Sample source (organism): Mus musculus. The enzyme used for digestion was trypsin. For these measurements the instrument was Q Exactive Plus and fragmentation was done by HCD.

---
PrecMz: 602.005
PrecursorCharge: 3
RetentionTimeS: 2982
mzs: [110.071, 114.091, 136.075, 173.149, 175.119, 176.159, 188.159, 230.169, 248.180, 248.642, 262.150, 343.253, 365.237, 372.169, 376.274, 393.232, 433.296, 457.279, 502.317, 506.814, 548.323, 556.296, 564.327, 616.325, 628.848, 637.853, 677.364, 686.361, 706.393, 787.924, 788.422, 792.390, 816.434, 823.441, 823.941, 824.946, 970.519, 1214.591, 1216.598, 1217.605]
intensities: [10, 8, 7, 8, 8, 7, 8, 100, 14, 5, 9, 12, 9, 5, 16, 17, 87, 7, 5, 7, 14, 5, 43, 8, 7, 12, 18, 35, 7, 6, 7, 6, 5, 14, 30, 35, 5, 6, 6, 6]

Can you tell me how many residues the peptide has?
Residues: 9.

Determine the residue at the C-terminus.
K, lysine.

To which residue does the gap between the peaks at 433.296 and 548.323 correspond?
The distance between the peaks is 115.027, which fits the residue mass of asparagine (N) with deamidation, 115.027.

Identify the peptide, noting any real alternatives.
(+229.16)-YYK(+229.16)VDEN(+0.98)GK(+229.16) (near certain, 99%)

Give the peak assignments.
136.075 [immonium Y]; 230.169 [tag ion]; 365.237 [a1]; 376.274 [y1]; 393.232 [b1]; 433.296 [y2]; 457.279 [b3²⁺]; 506.814 [b4²⁺]; 548.323 [y3]; 556.296 [b2]; 564.327 [b5²⁺]; 628.848 [b6²⁺]; 677.364 [y4]; 686.361 [b7²⁺]; 706.393 [y8²⁺]; 792.390 [y5]

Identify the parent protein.
Ubiquitin-ribosomal protein eS31 fusion protein (Rps27a, P62983), residues 105 to 113.

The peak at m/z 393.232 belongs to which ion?
Identity of m/z 393.232: b1 - the first residue (Y), charge 1+.